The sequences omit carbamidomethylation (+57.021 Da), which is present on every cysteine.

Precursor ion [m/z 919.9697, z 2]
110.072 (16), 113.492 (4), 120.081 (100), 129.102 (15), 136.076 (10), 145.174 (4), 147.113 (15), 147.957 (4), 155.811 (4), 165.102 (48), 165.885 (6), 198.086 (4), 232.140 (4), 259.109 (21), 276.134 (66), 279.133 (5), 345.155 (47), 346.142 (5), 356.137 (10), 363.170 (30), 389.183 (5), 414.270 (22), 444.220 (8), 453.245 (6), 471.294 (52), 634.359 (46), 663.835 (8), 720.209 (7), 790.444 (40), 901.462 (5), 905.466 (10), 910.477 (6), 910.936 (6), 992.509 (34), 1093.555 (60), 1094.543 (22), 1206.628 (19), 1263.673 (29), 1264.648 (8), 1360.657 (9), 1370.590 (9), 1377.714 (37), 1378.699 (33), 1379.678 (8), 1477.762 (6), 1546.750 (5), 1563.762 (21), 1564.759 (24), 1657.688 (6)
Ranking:
1) FQSVNGLTSDGVYGPAVK (confidence 99%)
Modified residues: none
Elemental formula: C82H127N21O27
Calculated mass: 1837.9210 Da
Intensity explained: 71%
Bonds covered: 13 of 17
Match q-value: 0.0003
Species: Bacillus amyloliquefaciens
Stretches of unproven order: F1-Q2, G11-V12, P15-V17
Identified fragments: 120.08 -> immonium F; 129.10 -> y1-H2O; 136.08 -> immonium Y; 147.11 -> y1; 259.11 -> b2-NH3; 276.13 -> b2; 345.16 -> b3-H2O; 346.14 -> b3-NH3; 363.17 -> b3; 389.18 -> int. YGPA; 414.27 -> y4; 444.22 -> b4-H2O; 453.25 -> y9++; 471.29 -> y5; 634.36 -> y6; 790.44 -> y8; 905.47 -> y9; 992.51 -> y10; 1093.56 -> y11; 1206.63 -> y12; 1263.67 -> y13; 1360.66 -> y14-NH3; 1377.71 -> y14; 1546.75 -> y16-NH3

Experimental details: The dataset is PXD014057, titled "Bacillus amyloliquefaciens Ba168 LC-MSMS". Taxon: Bacillus amyloliquefaciens. The sample: strain: Ba168 (CGMCC 6462); material: culture supernatant proteins; medium: inorganic nitrogen medium (glucose, ammonium sulfate); time: 72 h; extract: ammonium sulfate precipitate, tryptic digest. Digestion: trypsin. Note that the instrument was Q Exactive.